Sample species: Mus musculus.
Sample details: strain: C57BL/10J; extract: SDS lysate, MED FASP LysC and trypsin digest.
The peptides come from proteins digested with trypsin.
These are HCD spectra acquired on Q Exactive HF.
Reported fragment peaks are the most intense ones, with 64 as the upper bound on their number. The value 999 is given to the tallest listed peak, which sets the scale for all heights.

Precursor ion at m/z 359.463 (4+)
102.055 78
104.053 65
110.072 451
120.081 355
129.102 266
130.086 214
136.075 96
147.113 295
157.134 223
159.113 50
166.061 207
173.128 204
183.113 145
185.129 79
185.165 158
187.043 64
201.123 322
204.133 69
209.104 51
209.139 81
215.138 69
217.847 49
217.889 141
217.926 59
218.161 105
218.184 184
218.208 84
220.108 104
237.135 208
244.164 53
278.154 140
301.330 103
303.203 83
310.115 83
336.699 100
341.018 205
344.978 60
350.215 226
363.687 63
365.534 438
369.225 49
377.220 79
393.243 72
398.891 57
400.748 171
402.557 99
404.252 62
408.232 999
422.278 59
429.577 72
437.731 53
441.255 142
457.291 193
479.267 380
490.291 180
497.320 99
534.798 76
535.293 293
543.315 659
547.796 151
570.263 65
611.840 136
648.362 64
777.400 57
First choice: LVHGDIFRPPRK (firm, 99%)
Mods: none | Explained intensity: 47% | Bonds covered: 7 of 11 | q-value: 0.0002 | Source protein: Transmembrane 9 superfamily member 2 (Tm9sf2, P58021) | Position in protein: 349-360 | Organism: Mus musculus | Precursor neutral mass: 1433.823 Da
Fragment annotation:
  408.232 y10^3
  543.315 y9^2
  110.072 Imm-H
  120.081 Imm-F
  147.113 y1
  129.102 y1-18
  350.215 b3
  130.086 y1-17
  237.135 int VH
  457.291 y7^2
  400.748 y6^2
  185.165 a2
  441.255 y11^3
  611.840 y10^2
  497.320 y4
  310.115 int HGD
  209.139 int VH-28
  534.798 y9-17^2